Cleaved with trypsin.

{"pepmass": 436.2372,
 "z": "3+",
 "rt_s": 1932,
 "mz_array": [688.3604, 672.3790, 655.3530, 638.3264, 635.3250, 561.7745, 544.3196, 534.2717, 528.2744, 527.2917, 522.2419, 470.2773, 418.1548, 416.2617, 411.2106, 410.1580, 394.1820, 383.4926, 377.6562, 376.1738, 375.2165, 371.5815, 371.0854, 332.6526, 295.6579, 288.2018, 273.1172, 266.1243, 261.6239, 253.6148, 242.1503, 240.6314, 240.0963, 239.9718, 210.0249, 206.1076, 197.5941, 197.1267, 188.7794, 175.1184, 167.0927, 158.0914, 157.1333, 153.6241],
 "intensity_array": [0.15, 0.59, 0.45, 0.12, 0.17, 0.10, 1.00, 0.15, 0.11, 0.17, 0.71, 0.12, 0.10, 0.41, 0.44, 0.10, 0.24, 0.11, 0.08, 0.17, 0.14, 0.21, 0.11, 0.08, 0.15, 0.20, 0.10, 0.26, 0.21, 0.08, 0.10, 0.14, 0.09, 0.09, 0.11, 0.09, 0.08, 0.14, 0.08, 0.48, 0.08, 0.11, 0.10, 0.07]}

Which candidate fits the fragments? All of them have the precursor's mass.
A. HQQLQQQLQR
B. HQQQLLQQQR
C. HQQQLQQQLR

C, HQQQLQQQLR. The b and y ions that match come to 8 for A, 8 for B and 11 for C.

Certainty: 99%
Fragment annotation: 544.3196 -> y4 | 522.2419 -> b4 | 672.3790 -> y5 | 175.1184 -> y1 | 655.3530 -> y5-17 | 416.2617 -> y3 | 266.1243 -> b2 | 394.1820 -> b3 | 261.6239 -> b4^2 | 288.2018 -> y2 | 635.3250 -> b5 | 376.1738 -> b3-18 | 527.2917 -> y4-17 | 158.0914 -> y1-17 | 242.1503 -> internal QL | 197.5941 -> b3^2